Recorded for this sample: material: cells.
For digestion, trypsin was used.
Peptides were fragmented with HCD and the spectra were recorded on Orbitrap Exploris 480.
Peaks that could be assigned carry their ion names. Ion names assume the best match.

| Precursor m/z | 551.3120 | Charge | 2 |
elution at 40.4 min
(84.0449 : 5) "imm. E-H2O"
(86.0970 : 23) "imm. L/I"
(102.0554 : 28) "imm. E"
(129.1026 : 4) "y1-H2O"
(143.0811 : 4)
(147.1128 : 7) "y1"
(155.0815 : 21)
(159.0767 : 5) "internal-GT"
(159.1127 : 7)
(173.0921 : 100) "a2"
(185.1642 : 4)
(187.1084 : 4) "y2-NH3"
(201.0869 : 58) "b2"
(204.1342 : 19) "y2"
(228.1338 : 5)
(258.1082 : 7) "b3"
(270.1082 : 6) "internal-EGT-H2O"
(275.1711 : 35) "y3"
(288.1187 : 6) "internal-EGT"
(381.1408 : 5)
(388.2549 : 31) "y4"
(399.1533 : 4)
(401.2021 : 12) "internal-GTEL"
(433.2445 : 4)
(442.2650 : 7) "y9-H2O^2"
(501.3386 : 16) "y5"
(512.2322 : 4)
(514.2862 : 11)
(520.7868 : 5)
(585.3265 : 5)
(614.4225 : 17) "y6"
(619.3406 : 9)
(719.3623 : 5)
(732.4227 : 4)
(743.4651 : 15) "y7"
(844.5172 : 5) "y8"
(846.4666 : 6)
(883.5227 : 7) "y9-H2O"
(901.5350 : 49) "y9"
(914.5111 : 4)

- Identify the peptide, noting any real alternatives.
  {"AEGTELIIAGK": "very strong, 99%"}

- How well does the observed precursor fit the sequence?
  Since the calculated m/z is 551.3111, the error works out to +1.5 ppm.

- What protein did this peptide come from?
  Electron transfer flavoprotein subunit beta (etfB, P38975), residues 111 to 121.